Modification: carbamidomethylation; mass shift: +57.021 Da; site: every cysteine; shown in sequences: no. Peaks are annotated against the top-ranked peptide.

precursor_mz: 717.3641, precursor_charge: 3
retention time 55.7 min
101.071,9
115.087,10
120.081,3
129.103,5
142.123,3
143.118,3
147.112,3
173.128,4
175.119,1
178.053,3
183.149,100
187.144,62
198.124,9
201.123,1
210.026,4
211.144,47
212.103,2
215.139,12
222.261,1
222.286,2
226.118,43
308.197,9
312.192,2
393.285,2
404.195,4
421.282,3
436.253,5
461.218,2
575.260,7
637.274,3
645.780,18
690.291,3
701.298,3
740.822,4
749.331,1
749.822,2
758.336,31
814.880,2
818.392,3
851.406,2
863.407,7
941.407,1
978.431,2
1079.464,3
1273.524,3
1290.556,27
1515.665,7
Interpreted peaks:
mz,ion
147.112,y1
404.195,y3
461.218,y4
575.260,y5
690.291,y6
818.392,y7
1079.464,y9
1290.556,y11
645.780,y11(2+)
1515.665,y13
758.336,y13(2+)
814.880,y14(2+)
863.407,y15(2+)
215.139,b2
312.192,b3
129.103,y1-H2O
1273.524,y11-NH3
637.274,y11-NH3(2+)
701.298,y12-NH3(2+)
749.331,y13-H2O(2+)
749.822,y13-NH3(2+)
187.144,a2
183.149,int IP-CO
198.124,int PQ-CO
211.144,int IP
212.103,int PN
226.118,int PQ
308.197,int PLP
421.282,int IPLP
436.253,int PLPQ
101.071,imm. Q
Top candidate: TIPLPLPQPNTCKDNGPCK
Match confidence: 99%
Mods: only the fixed ones | Chemical formula: C92H152N26O29S2 | Calculated monoisotopic mass: 2149.0660 Da | Precursor mass error: +2.1 ppm | Intensity explained: 91% | Backbone bonds with an ion: 13 of 18 | Neutral mass: 2149.070 Da | Order not shown by the fragments: T1-I2, P7-Q8, P9-N10, T11-C12, P17-C18

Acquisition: The origin of the sample is Homo sapiens. The sample: material: colon tissue; method: LC-MS/MS, Q Exactive HF. The method of fragmentation was HCD.